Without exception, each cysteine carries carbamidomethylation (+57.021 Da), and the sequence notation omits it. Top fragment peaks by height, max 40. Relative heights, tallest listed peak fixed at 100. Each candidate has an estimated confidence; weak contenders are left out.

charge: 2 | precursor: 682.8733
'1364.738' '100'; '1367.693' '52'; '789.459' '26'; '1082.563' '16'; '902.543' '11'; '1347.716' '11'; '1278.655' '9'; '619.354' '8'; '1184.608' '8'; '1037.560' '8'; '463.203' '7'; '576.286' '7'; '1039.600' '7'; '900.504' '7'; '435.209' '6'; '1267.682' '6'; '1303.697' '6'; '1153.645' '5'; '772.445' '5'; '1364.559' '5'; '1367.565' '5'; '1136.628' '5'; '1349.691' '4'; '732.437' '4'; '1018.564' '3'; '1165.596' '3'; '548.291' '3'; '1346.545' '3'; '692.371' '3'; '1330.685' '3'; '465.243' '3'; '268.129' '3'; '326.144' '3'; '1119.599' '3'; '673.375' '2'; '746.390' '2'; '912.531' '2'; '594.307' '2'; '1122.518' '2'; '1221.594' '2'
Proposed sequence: PNNHIGISFIPR (confidence 99%)
Mass error: -2.9 ppm | Intensity explained: 53% | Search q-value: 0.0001 | Neutral mass: 1363.732 Da | Peptide ends: one end was not made by the enzyme | Residues whose order the peaks leave open: S8-R12
Fragment ions:
| m/z | ion |
|---|---|
| 619.354 | y5 |
| 732.437 | y6 |
| 789.459 | y7 |
| 902.543 | y8 |
| 1039.600 | y9 |
| 1153.645 | y10 |
| 1267.682 | y11 |
| 326.144 | b3 |
| 463.203 | b4 |
| 576.286 | b5 |
| 746.390 | b7 |
| 435.209 | a4 |
| 548.291 | a5 |
| 1364.738 | parent |

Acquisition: The sample was prepared from Mus musculus. Experimental condition: treatment: proximity-dependent biotinylation of Lima1 interactors; extract: anti-biotin antibody enrichment of biotinylated peptides. Proteins were digested with trypsin. Source instrument: timsTOF Pro. Multiply charged fragments may be listed at their singly charged m/z, since the data were charge-deconvoluted.